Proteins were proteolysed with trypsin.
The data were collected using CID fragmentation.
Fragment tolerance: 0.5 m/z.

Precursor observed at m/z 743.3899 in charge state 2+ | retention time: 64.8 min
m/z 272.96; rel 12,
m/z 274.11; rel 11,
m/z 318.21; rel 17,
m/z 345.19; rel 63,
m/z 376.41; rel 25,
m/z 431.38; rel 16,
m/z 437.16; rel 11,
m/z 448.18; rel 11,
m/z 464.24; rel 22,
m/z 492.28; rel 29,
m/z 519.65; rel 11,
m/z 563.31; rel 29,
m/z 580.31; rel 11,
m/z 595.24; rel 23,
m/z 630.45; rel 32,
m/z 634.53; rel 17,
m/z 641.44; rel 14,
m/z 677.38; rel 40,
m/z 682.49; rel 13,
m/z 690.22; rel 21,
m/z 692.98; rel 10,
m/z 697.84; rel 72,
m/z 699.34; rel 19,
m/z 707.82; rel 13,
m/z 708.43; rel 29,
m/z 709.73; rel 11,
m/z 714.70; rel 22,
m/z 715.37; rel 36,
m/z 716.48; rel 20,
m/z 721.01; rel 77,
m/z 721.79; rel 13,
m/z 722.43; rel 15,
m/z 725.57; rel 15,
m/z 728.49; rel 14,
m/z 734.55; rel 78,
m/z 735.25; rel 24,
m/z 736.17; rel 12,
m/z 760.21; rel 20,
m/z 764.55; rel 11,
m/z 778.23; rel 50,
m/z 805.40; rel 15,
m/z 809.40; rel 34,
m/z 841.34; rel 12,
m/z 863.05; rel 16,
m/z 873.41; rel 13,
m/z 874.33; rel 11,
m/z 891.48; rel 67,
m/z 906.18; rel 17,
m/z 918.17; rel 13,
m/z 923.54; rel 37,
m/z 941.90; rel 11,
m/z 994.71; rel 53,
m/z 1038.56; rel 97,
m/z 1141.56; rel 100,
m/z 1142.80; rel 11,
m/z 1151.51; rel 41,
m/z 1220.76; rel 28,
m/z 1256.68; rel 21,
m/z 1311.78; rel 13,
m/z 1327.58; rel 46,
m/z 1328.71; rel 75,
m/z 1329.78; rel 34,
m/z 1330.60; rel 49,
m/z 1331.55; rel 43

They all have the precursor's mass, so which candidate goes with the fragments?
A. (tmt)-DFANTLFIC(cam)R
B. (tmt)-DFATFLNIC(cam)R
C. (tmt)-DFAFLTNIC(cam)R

(A)
b and y ions with a match: 16 for A, 10 for B and 10 for C.

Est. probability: 99%
Fragment assignments:
318.21,y2-NH3
345.19,b1
448.18,y3
464.24,a2
492.28,b2
563.31,b3
595.24,y4
677.38,b4
708.43,y5
734.55,prec-H2O^2+
809.40,y6
873.41,b6-H2O
891.48,b6
923.54,y7
994.71,y8
1038.56,b7
1141.56,y9
1151.51,b8
1311.78,b9